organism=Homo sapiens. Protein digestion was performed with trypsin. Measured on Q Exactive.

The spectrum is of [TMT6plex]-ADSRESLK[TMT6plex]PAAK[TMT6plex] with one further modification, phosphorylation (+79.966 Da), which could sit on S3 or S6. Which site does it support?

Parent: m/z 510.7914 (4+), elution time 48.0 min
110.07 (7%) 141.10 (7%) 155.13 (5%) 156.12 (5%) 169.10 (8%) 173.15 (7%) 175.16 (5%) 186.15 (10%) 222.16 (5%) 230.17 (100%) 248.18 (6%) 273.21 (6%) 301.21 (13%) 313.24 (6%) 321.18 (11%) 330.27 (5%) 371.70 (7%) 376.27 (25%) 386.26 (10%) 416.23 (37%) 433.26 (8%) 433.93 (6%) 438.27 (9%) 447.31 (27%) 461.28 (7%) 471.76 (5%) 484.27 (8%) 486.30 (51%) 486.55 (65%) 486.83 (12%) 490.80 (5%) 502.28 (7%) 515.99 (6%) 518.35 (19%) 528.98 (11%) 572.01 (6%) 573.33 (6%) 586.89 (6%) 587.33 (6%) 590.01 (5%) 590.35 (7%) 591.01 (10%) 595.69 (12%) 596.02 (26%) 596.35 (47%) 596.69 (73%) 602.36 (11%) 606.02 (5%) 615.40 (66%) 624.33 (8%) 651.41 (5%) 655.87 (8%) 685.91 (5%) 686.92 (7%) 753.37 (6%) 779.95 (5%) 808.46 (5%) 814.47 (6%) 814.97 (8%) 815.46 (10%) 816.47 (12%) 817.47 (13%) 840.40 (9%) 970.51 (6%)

The observation of y7^2 at 586.89 and y8^2 at 651.41 is consistent with S3 and inconsistent with S6. The modification sits at S3, so the peptide is [TMT6plex]-ADS[Phospho]RESLK[TMT6plex]PAAK[TMT6plex].

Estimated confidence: fairly confident, 95%
Ion assignments: {"y1": 376.27, "y2": 447.31, "y3": 518.35, "y4": 615.40, "y5^2": 486.83, "y7^2": 586.89, "y8^2": 651.41, "b1": 301.21, "b2": 416.23, "b4-98^2": 321.18, "b7-98": 970.51, "a1": 273.21, "precursor-98^4": 486.30, "cleaved tag": 230.17, "precursor-98^4 isotope": 486.55}